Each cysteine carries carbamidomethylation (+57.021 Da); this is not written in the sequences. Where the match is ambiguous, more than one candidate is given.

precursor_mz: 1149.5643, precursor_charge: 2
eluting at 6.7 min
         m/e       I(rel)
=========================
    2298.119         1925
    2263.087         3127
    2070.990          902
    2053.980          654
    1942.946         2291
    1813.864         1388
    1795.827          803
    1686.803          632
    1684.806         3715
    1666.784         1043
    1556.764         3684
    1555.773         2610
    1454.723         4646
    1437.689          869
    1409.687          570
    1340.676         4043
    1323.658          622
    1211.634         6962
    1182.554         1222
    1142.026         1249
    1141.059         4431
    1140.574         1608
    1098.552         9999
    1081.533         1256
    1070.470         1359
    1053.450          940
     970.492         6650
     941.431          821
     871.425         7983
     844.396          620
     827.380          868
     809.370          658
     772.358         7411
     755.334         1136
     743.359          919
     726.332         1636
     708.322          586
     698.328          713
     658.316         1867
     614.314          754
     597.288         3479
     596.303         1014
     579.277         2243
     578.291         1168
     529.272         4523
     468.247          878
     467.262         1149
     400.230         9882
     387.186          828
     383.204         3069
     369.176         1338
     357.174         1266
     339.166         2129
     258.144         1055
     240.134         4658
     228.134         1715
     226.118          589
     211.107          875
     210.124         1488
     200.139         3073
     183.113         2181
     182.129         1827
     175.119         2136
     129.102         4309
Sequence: QVEKEETNEIQVVNEEPQR
ID confidence: 99%
Modified residues: none
Chemical formula: C95H156N28O38
Matched intensity: 83%
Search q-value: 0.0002
Residues whose order the peaks leave open: Q1-V2, P17-Q18
Interpreted peaks: y1 175.119 | a2 200.139 | b2-H2O 210.124 | b2-NH3 211.107 | int PQ 226.118 | b2 228.134 | int EK-H2O 240.134 | int EK 258.144 | b3-H2O 339.166 | b3 357.174 | int EKE-H2O 369.176 | y3-NH3 383.204 | int EKE 387.186 | y3 400.230 | b4-H2O 467.262 | b4-NH3 468.247 | y4 529.272 | b5-H2O 596.303 | b5-NH3 597.288 | b5 614.314 | y5 658.316 | b6-NH3 726.332 | b6 743.359 | y6-NH3 755.334 | y6 772.358 | b7-NH3 827.380 | b7 844.396 | y7 871.425 | y8 970.492 | b9-NH3 1070.470 | y9-NH3 1081.533 | y9 1098.552 | parent-NH3++ 1141.059 | b10-H2O 1182.554 | y10 1211.634 | y11-NH3 1323.658 | y11 1340.676 | b12-H2O 1409.687 | y12-NH3 1437.689 | y12 1454.723 | y13 1555.773 | y13 13C 1556.764 | y14 1684.806 | y15-H2O 1795.827 | y15 1813.864 | y17-NH3 2053.980 | y17 2070.990 | parent 2298.119

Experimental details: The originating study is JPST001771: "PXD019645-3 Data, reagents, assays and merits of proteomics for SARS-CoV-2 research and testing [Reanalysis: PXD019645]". The proteins were cleaved with trypsin. Spectra were acquired on Orbitrap Fusion Lumos.